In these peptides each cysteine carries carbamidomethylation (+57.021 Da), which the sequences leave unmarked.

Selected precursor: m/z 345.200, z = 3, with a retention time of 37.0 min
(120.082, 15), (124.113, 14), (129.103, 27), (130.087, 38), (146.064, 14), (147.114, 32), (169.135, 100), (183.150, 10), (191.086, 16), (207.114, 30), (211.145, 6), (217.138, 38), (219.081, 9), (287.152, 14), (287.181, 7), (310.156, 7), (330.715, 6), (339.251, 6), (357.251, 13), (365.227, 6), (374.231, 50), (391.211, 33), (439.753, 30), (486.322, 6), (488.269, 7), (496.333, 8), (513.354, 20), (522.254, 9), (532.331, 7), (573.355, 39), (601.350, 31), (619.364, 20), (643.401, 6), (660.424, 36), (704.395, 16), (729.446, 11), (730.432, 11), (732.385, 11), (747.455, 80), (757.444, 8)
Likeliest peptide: [Acetyl]-LMSFRPIK [very likely, 90%]
Modifications: acetylation on the N-terminus | Elemental formula: C48H80N12O11S | Monoisotopic mass: 1032.5790 Da | Intensity explained: 55% | Protein match: Beta-crystallin B1 (CRYBB1, P53674) | Measured neutral mass: 1032.578 Da | Order not fixed by the main ion series: P6-I7
Marked peaks: 120.082: imm(F); 129.103: y1-H2O; 130.087: y1-NH3; 147.114: y1; 183.150: internal-PI-CO; 191.086: internal-MS-CO; 211.145: internal-PI; 219.081: internal-MS; 330.715: y5^2; 357.251: y3; 365.227: y6-H2O^2; 374.231: y6^2; 391.211: internal-SFR; 439.753: y7^2; 513.354: y4; 522.254: internal-MSFR; 643.401: y5-NH3; 660.424: y5; 729.446: y6-H2O; 730.432: y6-NH3; 747.455: y6

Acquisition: Sample species: Homo sapiens. Protein cleavage by trypsin. Acquired with HCD fragmentation.